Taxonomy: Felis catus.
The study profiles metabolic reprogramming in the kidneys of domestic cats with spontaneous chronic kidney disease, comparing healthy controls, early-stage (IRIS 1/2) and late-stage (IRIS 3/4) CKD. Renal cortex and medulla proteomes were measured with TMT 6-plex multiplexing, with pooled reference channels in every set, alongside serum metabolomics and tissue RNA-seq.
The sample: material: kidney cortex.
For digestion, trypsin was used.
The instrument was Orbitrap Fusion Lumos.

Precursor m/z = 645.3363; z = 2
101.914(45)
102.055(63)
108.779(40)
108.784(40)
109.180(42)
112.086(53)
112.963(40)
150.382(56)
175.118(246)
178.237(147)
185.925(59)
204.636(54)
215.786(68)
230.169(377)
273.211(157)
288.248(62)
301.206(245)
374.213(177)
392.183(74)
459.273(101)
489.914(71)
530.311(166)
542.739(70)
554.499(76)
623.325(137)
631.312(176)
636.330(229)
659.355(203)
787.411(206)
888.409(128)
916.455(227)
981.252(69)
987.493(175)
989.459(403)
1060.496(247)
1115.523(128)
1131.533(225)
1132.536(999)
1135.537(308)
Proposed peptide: [+229.1629]-ATGAEQEAQR
Reliability: secure, 99%
Other candidates: -
Elemental formula: C49[13C]4H89N16[15N]O20
Mass error: +0.5 ppm
Intensity explained: 52%
Neutral mass: 1288.658 Da
Peptide ends: one end was not made by the enzyme
Fragment assignments:
- 102.055: imm(E)
- 112.086: imm(R-NH3)
- 175.118: y1
- 230.169: cleaved tag
- 273.211: a1
- 301.206: b1
- 374.213: y3
- 459.273: b3
- 530.311: b4
- 631.312: y5
- 636.330: parent-H2O^2
- 659.355: b5
- 787.411: b6
- 888.409: y8
- 916.455: b7
- 987.493: b8
- 989.459: y9